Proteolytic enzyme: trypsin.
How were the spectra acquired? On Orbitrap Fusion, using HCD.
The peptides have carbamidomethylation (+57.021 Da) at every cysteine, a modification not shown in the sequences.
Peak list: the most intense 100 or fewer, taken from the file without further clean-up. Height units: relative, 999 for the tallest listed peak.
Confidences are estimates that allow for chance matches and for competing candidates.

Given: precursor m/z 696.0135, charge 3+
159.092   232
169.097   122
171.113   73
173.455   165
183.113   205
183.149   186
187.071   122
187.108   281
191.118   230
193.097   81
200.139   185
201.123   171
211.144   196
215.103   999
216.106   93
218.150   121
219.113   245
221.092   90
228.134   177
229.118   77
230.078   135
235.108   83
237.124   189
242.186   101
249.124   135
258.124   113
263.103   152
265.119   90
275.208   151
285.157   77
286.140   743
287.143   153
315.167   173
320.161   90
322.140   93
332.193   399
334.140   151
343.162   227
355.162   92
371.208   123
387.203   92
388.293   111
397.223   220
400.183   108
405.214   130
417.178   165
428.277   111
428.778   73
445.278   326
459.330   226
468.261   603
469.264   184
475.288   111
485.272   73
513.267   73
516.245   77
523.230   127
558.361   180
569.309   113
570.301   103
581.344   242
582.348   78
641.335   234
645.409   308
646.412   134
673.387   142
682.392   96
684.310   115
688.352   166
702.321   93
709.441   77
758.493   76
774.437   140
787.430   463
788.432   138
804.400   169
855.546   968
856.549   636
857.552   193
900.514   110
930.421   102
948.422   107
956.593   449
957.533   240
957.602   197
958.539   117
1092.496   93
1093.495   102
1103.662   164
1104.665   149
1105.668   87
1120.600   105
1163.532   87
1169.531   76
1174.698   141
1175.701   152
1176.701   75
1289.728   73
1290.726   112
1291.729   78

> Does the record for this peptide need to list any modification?
No, none.

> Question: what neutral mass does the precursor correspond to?
The expression (m/z − 1.00728) × 3 evaluates to 2085.019 Da.

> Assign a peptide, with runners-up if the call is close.
* QVGSWSGYTYGINDIINAK	99%

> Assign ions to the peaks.
y(7)+: 787.430
y(3)+: 332.193
y(4)+: 445.278
y(9)+: 957.533
immonium W: 159.092
int(IND): 343.162
a(2)+: 200.139
y(5)+: 558.361
b(2)+: 228.134
y(3)-NH3+: 315.167
y(2)-NH3+: 201.123
y(6)+: 673.387
y(7)+ M+1: 788.432
y(2)+: 218.150
y(9)+ M+1: 958.539
b(7)-H2O+: 684.310
y(8)+: 900.514
int(GIND): 400.183
b(9)-H2O+: 948.422
y(10)+: 1120.600
b(7)+: 702.321
int(GYT): 322.140
b(4)-NH3+: 355.162
b(3)+: 285.157

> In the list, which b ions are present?
b2, b3 and b7.

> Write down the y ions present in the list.
y2, y3, y4, y5, y6, y7, y8, y9 and y10.